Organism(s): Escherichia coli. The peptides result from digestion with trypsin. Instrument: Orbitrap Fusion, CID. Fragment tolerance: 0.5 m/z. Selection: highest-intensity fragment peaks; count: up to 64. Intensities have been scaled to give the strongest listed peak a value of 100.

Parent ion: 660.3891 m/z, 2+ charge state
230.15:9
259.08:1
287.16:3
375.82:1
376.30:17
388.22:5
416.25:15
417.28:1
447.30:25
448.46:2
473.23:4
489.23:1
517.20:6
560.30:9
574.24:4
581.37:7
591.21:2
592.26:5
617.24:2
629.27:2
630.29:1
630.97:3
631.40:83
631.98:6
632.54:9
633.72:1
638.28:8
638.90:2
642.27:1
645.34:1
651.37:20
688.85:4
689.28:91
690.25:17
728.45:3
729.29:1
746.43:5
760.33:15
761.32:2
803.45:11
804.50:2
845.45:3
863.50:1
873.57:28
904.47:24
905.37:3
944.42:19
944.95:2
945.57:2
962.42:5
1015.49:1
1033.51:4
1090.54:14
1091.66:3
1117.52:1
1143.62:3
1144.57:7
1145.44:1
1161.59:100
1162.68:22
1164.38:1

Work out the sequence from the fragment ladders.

The neutral mass of the precursor (m/z 660.3891, 2+) is 1318.764 Da.

The y ladder begins at 19.018 (water plus a proton) and is read from the C-terminus:
y1 376.30: +357.28 = K(+229.16)
y2 447.30: +71.00 = A
y3 560.30: +113.00 = L/I
y4 631.40: +71.10 = A
y5 746.43: +115.03 = D
y6 803.45: +57.02 = G
y7 904.47: +101.02 = T
y8 1033.51: +129.04 = E
Difference between MH+ and the last y ion: 286.26 = G with the terminal +229.16

In the b series, reading runs from the N-terminus and begins at a proton (1.007):
b1 287.16: +286.15 = G with the terminal +229.16
b2 416.25: +129.09 = E
b3 517.20: +100.95 = T
b4 574.24: +57.04 = G
b5 689.28: +115.04 = D
b6 760.33: +71.05 = A
b7 873.57: +113.24 = L/I
b8 944.42: +70.85 = A
Subtract the last b ion from the whole peptide (MH+, less water): 357.34 = K(+229.16)

Calculated mass 1318.750 Da; matched peptide (tmt)-GETGDAIAK(tmt). The masses do not tell L from I, so that choice is not read from the ladders.

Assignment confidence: almost certain, 99%
Fragment matches:
287.16 b1
376.30 y1
388.22 a2
416.25 b2
417.28 b2 isotope
447.30 y2
448.46 y2 isotope
517.20 b3
560.30 y3
574.24 b4
631.40 y4
651.37 parent-H2O++
689.28 b5
690.25 b5 isotope
728.45 y5-H2O
729.29 y5-H2O isotope
746.43 y5
760.33 b6
761.32 b6 isotope
803.45 y6
804.50 y6 isotope
845.45 a7
873.57 b7
904.47 y7
905.37 y7 isotope
944.42 b8
1033.51 y8